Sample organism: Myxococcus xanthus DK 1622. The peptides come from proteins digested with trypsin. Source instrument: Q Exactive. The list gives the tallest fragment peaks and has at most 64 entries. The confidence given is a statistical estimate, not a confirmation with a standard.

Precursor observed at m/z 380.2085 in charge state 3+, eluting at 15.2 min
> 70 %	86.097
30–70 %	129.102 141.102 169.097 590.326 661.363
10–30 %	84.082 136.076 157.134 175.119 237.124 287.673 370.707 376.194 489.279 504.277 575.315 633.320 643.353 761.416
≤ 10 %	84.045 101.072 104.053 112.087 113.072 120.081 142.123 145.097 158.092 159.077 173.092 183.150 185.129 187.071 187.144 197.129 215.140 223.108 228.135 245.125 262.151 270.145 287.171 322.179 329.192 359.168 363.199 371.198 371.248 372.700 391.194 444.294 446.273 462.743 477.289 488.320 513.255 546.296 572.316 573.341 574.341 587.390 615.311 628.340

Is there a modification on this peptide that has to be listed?
The answer is no.

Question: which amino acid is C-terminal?
Arginine [R].

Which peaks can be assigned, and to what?
175.12 -> y1 +R, 391.19 -> y3 +SE, 504.28 -> y4 +L, 633.32 -> y5 +E, 761.42 -> y6 +K, 462.74 -> y7^2 +Y, 215.14 -> b2 +IT, 158.09 -> y1-17, 615.31 -> y5-18, 372.70 -> y6-17^2, 197.13 -> b2-18, 187.14 -> a2, 84.05 -> Imm-E-18, 84.08 -> Imm-K-17, 86.10 -> Imm-L/I, 112.09 -> Imm-R-17, 136.08 -> Imm-Y

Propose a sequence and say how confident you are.
ITYKELSER
Assignment confidence: 0.95

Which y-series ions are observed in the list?
y1, y3, y4, y5, y6 and y7.

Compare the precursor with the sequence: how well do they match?
Against the calculated m/z of 380.2083, the error is +0.6 ppm.